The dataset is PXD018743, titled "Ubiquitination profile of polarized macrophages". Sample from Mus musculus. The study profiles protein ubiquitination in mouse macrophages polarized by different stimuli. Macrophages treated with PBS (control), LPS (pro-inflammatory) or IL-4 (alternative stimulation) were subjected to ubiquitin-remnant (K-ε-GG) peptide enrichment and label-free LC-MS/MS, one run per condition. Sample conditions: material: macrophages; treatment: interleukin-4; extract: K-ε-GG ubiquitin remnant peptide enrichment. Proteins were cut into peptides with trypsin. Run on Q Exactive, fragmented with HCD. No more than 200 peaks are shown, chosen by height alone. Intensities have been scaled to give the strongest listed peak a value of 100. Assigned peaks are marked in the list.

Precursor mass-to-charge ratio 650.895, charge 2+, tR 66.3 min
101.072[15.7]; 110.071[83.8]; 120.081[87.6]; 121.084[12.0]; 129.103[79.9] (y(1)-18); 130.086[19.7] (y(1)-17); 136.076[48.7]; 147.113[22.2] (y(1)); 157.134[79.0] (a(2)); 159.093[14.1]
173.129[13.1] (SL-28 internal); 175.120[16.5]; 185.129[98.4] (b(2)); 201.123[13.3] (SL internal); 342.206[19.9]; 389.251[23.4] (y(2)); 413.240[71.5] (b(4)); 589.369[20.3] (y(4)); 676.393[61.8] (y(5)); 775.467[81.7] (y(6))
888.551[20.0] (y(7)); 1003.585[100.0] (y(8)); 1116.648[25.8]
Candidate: ALIDIVSSLK(gg)K
Confidence in the match: confident
Elemental formula: C58H105N15O18 | Calculated monoisotopic mass: 1299.7762 Da | Backbone bonds with an ion: 8 of 10 | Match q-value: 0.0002 | Protein: Acyl-CoA 6-desaturase (Fads2, Q9Z0R9) | Location: 422-432